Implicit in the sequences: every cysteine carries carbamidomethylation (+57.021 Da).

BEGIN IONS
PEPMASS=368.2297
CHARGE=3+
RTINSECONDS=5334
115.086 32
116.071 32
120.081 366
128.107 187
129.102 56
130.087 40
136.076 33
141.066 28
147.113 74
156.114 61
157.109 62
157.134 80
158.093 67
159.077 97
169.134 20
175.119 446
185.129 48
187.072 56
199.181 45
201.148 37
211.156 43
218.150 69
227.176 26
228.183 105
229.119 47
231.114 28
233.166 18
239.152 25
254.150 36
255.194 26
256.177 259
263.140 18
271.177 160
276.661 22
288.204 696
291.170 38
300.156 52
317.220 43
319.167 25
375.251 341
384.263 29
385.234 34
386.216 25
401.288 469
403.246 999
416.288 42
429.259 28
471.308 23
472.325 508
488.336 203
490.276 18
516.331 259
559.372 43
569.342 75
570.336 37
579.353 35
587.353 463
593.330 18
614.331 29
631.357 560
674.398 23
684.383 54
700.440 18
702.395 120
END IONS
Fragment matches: 175.119 y1, 288.204 y2, 401.288 y3, 201.148 y3(2+), 472.325 y4, 587.353 y5, 700.440 y6, 256.177 b2, 403.246 b3, 516.331 b4, 631.357 b5, 702.395 b6, 157.109 y1-H2O, 158.093 y1-NH3, 271.177 y2-NH3, 384.263 y3-NH3, 569.342 y5-H2O, 239.152 b2-NH3, 120.081 b2-NH3(2+), 385.234 b3-H2O, 386.216 b3-NH3, 614.331 b5-NH3, 684.383 b6-H2O, 228.183 a2, 375.251 a3, 488.336 a4, 674.398 a6, 157.134 AL-CO internal, 159.077 DA-CO internal, 185.129 AL internal, 187.072 DA internal, 199.181 LL-CO internal, 227.176 LL internal, 229.119 LD internal, 300.156 LDA internal
Best candidate: RVFLDALLR
Reliability: confident
PTMs: none | Elemental formula: C51H87N15O12 | Monoisotopic mass: 1101.6659 Da | Error: +1.3 ppm

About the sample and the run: Source organism: Bombyx mori. Enzymatic digestion was performed using trypsin. MS2 spectra: HCD, acquired on Orbitrap Exploris 480.